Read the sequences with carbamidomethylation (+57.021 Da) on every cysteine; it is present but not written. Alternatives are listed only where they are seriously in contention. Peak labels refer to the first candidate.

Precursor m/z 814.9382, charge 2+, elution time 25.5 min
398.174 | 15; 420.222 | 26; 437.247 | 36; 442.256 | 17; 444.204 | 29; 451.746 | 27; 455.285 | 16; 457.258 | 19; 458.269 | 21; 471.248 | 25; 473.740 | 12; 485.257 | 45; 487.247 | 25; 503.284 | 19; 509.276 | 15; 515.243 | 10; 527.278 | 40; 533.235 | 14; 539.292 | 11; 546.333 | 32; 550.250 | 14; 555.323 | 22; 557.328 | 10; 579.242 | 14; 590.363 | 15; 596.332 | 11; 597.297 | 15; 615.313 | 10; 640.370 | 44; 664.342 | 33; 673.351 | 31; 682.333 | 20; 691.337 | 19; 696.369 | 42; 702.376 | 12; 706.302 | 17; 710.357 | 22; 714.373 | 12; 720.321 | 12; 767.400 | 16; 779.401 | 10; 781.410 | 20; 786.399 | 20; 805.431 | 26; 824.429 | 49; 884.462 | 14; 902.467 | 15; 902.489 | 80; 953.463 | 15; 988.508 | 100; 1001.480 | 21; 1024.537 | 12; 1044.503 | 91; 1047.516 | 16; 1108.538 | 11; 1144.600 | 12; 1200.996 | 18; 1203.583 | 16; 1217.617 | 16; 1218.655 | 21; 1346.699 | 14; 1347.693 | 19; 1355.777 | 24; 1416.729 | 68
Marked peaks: 805.431 -> y7; 902.489 -> y8 +P; 451.746 -> y8^2+; 1217.617 -> y11 +DLS; 673.351 -> y12^2+ +Q; 1416.729 -> y13 +A; 527.278 -> b5; 640.370 -> b6 +L; 884.462 -> y8-18; 664.342 -> y12-18^2+; 509.276 -> b5-18
Candidate peptides:
* VIAQDLSPESTLVEK, near certain
Mods: none; Formula: C71H121N17O26; Monoisotopic mass: 1627.8669 Da; Precursor mass error: -3.1 ppm; Share of listed intensity explained: 25%; Bonds covered: 7 of 14; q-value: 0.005; Source protein: CBS domain-containing protein CBSCBSPB1-like isoform X1 (LOC107759513, A0AC58TRX1)

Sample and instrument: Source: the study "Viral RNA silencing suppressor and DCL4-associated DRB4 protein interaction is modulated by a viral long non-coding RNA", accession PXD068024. Taxon: Nicotiana benthamiana. Experimental condition: material: leaf; treatment: TurboID-EYFP-p14 (bait); extract: streptavidin enrichment of biotinylated proteins; dose: 200 µM biotin; time: 40 h post-infiltration plus 6 h biotin; method: timsTOF Pro 2, DDA. Enzyme used for proteolysis: trypsin.